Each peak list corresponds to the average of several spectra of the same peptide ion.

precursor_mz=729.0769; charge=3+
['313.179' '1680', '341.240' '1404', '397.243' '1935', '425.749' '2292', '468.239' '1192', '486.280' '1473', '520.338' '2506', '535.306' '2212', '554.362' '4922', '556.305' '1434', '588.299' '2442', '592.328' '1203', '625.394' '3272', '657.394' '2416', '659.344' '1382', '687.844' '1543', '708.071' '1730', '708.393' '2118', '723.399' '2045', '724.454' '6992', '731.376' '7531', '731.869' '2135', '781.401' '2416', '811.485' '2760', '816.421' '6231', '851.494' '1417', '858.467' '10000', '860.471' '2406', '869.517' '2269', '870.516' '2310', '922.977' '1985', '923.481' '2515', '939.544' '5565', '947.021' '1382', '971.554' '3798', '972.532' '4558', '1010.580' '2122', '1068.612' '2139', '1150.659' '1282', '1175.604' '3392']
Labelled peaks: y4 (520.338), y5 (657.394), y7 (858.467), y8 (971.554), y8(2+) (486.280), y10 (1175.604), y10(2+) (588.299), y12(2+) (659.344), y13(2+) (687.844), y14(2+) (731.376), y16(2+) (816.421), y18(2+) (922.977), b3 (341.240), b5 (554.362), b6 (625.394), b7 (724.454), b8 (811.485), b10 (939.544), b11 (1010.580), y10-CH4SO(2+) (556.305), b8-H2O(2+) (397.243), b9-NH3 (851.494), b9-H2O(2+) (425.749), precursor-NH3(3+) (723.399), int. VNV (313.179), y14(2+) iso1 (731.869), y18(2+) iso1 (923.481)
Top hit: KLVNVAVSGAAGM(+15.99)ISNHLLFK
Conf.: firm, 99%
Modifications: oxidation on M13 | Molecular formula: C98H165N27O27S | Bonds covered: 12 of 20 | From protein: Malate dehydrogenase [NADP], chloroplastic (P15719) | Residues: 88-108 | Protein's organism: Zea mays

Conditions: This one is from Zea mays. Fragmentation method: CID.